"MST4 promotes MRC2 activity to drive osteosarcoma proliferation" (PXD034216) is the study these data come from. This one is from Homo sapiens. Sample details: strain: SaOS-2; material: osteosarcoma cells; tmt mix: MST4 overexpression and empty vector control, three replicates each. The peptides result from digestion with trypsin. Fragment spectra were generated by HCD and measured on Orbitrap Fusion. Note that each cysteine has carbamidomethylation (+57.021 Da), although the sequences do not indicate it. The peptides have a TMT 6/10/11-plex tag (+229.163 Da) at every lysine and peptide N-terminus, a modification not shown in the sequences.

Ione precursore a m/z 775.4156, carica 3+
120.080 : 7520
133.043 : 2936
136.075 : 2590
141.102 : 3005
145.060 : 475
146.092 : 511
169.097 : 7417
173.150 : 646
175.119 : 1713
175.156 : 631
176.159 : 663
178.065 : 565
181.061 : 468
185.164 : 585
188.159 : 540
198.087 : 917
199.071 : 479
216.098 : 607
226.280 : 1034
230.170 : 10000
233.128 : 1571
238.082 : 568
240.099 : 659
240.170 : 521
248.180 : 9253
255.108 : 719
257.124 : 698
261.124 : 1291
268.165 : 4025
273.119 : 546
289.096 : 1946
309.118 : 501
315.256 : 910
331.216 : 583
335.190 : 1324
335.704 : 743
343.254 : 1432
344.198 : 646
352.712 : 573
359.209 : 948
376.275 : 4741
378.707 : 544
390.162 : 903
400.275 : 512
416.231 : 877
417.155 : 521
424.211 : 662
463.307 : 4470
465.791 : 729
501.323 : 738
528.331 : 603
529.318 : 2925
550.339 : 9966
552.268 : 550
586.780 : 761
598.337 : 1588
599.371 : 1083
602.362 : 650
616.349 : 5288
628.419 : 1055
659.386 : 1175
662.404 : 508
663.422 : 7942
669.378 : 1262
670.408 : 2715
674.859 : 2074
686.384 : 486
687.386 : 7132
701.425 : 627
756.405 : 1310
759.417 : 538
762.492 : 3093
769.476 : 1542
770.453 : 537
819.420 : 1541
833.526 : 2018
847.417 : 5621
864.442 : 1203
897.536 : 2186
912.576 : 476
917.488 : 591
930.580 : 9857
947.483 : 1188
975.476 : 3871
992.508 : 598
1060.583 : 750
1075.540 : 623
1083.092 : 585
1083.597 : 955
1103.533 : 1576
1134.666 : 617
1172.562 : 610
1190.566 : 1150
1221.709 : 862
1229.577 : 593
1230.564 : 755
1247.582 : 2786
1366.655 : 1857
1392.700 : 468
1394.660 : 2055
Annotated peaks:
mz,ion
376.275,y1
463.307,y2
550.339,y3
663.422,y4
762.492,y5
833.526,y6
930.580,y7
465.791,y7²⁺
1134.666,y9
1221.709,y10
359.209,b1
416.231,b2
529.318,b3
616.349,b4
687.386,b5
847.417,b6
975.476,b7
1103.533,b8
1190.566,b9
1247.582,b10
1394.660,b11
912.576,y7-H2O
598.337,b4-H2O
669.378,b5-H2O
1172.562,b9-H2O
1229.577,b10-H2O
1230.564,b10-NH3
331.216,a1
501.323,a3
659.386,a5
819.420,a6
947.483,a7
1075.540,a8
1366.655,a11
141.102,internal PA-CO
145.060,internal SG
169.097,internal PA
198.087,internal QS-H2O
216.098,internal QS
255.108,internal QSG-H2O
257.124,internal QQ
268.165,internal PAV
273.119,internal QSG
289.096,internal CQ
417.155,internal CQQ
120.080,imm(F)
133.043,imm(C(cam))
230.170,intact tag
Top hit: EGLSACQQSGFPAVLSSK (confidence 99%)
Modified residues: only the fixed ones
Elemental formula: C95[13C]8H168N24[15N]2O32S
Mass error: +0.1 ppm
Intensity explained: 71%
Bonds covered: 17 of 17
Source protein: Cell division cycle-associated protein 2 (CDCA2, Q69YH5)
Protein's organism: Homo sapiens
Stretches of unproven order: none